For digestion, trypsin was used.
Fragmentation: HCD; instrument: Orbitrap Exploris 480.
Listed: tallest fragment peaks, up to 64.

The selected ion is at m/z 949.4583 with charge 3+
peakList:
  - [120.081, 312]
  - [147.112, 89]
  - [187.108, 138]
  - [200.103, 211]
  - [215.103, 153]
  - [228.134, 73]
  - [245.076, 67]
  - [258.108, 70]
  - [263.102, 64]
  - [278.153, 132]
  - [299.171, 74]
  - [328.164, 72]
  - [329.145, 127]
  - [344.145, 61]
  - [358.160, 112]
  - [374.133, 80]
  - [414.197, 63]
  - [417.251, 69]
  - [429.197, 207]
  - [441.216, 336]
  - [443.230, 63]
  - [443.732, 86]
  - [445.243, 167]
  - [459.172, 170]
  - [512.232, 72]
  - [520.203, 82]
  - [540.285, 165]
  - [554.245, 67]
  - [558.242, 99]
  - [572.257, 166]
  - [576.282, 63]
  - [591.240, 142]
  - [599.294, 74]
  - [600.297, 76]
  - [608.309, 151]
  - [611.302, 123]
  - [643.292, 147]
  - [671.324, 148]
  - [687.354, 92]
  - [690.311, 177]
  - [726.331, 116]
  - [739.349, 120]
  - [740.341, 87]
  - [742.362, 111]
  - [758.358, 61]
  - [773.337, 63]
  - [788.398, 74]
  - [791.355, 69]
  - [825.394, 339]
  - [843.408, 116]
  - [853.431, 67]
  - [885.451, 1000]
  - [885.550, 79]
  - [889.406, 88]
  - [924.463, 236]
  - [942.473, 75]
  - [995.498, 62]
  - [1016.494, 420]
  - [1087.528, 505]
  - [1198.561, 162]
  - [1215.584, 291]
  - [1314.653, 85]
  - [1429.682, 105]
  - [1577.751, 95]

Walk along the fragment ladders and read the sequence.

Precursor at m/z 949.4583 and 3+, hence neutral mass 2845.353 Da.

y ladder as read from the C-terminus, with water plus a proton (19.018) as the base:
y1 147.112: +128.094 = K
y2 278.153: +131.041 = M
y3 441.216: +163.063 = Y
y4 540.285: +99.069 = V
y5 687.354: +147.069 = F
y6 788.398: +101.044 = T
y7 885.451: +97.053 = P
y8 1016.494: +131.043 = M
y9 1087.528: +71.034 = A
y10 1215.584: +128.056 = Q
y11 1314.653: +99.069 = V
y12 1429.682: +115.029 = D
Intact peptide (MH+) less the final y ion: 1416.68 = a gap (residues unknown)

b series, read from the N-terminus, beginning at a proton (1.007):
b2 215.103: +214.096 = perhaps D + V (order unknown)
b4 429.197: +214.094 = perhaps D + V (order unknown)
b5 558.242: +129.045 = E
b6 671.324: +113.082 = L/I
b7 742.362: +71.038 = A
b8 843.408: +101.046 = T
b9 942.473: +99.065 = V

b 942.473 plus y 1429.682 differs from the neutral mass plus two protons by 475.21 = a gap (residues unknown)

From these steps alone: [214.096][214.094]ELATV[475.21]DVQAMPTFVYMK. Mass does not tell L from I, so L stands for either.

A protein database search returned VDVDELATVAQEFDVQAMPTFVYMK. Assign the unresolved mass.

- VD: calculated 214.095, observed 214.096
- VD: calculated 214.095, observed 214.094
- AQEF: calculated 475.207, observed 475.21
Calculated mass 2845.355 Da; observed 2845.353 Da.

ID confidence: 0.99
Marked peaks:
imm(F) 120.08
y1 147.11
a2 187.11
int AQ 200.10
b2 215.10
int VQ 228.13
int DE 245.08
int QE 258.11
int FD 263.10
y2 278.15
int VAQ 299.17
int AQE 329.15
int VDE 344.15
int DEL 358.16
int DVQA 414.20
b4 429.20
y3 441.22
y7++ 443.23
int PTFV 445.24
int DVDE 459.17
int QEFD 520.20
y4 540.29
b5 558.24
y10-H2O++ 599.29
int PTFVY 608.31
b6 671.32
y5 687.35
int PTFVYM 739.35
b7 742.36
y6 788.40
b8-H2O 825.39
b8 843.41
y7 885.45
b9-H2O 924.46
b9 942.47
b10-H2O 995.50
y8 1016.49
y9 1087.53
y10-NH3 1198.56
y10 1215.58
y11 1314.65
y12 1429.68